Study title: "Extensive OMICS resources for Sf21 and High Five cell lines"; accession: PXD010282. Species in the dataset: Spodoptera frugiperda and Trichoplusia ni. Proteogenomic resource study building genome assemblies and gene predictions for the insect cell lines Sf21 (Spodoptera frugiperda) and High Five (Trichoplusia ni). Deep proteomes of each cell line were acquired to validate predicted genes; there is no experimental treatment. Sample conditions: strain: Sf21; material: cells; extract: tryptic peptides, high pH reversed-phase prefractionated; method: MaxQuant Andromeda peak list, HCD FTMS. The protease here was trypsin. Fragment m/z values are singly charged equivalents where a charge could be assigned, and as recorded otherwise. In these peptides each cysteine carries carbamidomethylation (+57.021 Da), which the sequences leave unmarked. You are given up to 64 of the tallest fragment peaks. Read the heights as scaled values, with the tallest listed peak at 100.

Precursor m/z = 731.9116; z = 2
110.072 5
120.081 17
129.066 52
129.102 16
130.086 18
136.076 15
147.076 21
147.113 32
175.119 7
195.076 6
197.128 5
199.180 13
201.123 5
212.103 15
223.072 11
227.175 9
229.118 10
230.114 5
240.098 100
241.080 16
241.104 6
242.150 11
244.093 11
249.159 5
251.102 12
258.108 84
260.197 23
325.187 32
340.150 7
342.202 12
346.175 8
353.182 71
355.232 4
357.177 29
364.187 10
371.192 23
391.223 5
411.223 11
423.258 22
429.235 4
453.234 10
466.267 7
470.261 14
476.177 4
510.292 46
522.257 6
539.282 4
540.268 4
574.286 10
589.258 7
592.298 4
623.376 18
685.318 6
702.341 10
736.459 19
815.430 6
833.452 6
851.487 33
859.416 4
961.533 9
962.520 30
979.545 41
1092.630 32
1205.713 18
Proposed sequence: EQLLQDLLSYIK
Confidence: 0.99
Molecular formula: C67H111N15O21; Stretches of unproven order: E1-Q2
Matched peaks:
- b_2-H2O, 240.098
- b_2, 258.108
- b_3-H2O, 353.182
- y_4, 510.292
- y_8, 979.545
- y_7, 851.487
- y_1, 147.113
- y_9, 1092.630
- y_8-NH3, 962.520
- internal LQD, 357.177
- y_2, 260.197
- b_3, 371.192
- y_3, 423.258
- y_6, 736.459
- y_10, 1205.713
- y_5, 623.376
- y_1-NH3, 130.086
- y_1-H2O, 129.102
- b_2-NH3, 241.080
- immonium Y, 136.076
- internal LLQD, 470.261
- internal LL-CO, 199.180
- internal DLL, 342.202
- internal SY, 251.102
- internal QL, 242.150
- internal QD, 244.093
- internal DL, 229.118
- internal LSY, 364.187
- internal LL, 227.175
- y_8-H2O, 961.533
- internal LSY-H2O, 346.175
- b_4-H2O, 466.267
- internal LS, 201.123
- a_2, 230.114
- internal QLL, 355.232
- internal DLLS, 429.235